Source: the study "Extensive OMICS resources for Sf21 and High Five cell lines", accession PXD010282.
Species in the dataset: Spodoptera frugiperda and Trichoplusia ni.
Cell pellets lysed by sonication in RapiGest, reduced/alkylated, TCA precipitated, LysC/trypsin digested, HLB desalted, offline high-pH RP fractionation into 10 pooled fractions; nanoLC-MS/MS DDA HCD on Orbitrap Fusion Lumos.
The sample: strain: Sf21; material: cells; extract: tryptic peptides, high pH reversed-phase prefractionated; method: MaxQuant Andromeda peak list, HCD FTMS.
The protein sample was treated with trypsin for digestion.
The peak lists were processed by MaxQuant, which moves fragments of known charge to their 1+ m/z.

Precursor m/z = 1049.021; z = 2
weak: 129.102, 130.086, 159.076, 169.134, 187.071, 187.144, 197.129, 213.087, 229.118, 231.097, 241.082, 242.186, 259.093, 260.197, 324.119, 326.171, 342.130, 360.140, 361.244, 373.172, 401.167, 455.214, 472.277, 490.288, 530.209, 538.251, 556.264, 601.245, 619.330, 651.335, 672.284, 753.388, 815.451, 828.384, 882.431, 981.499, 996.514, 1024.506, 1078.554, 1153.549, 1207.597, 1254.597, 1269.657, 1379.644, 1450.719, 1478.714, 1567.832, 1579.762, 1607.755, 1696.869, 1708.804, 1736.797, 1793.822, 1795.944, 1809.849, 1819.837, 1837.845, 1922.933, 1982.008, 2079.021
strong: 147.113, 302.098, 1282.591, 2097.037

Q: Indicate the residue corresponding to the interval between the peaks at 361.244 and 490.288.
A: gap=129.044; residue=glutamate (E); residue mass=129.043

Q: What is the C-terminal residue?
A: That is lysine (K).

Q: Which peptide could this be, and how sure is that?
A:
1. DADVEAARPVEEPVEETIK | 0.99

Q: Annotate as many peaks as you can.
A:
129.102,y1-H2O
130.086,y1-NH3
147.113,y1
159.076,a2
169.134,int PV-CO
187.071,b2
197.129,int PV
213.087,int ET-H2O
229.118,int VE
231.097,int ET
241.082,int EE-H2O
242.186,y2-H2O
259.093,int EE
260.197,y2
302.098,b3
326.171,int PVE
342.130,int EET-H2O
360.140,int EET
361.244,y3
373.172,a4
401.167,b4
455.214,int PVEE
472.277,y4-H2O
490.288,y4
530.209,b5
556.264,int PVEET
601.245,b6
619.330,y5
651.335,int PVEEPV
672.284,b7
815.451,y7
828.384,b8
996.514,a10
1024.506,b10
1153.549,b11
1254.597,a12
1269.657,y11
1282.591,b12
1379.644,b13
1450.719,a14
1478.714,b14
1567.832,y14
1579.762,a15
1607.755,b15
1696.869,y15
1708.804,a16
1736.797,b16
1795.944,y16
1809.849,a17
1819.837,b17-H2O
1837.845,b17
1982.008,y18
2097.037,prec

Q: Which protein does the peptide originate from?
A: SFRICE_002544 (SFRICE_002544, A0A2H1WZ26, Spodoptera frugiperda), residues 329 to 347; the same sequence is also encoded elsewhere (other genes: 1).

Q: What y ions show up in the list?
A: y1, y2, y3, y4, y5, y7, y11, y14, y15, y16 and y18.

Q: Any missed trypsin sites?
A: No.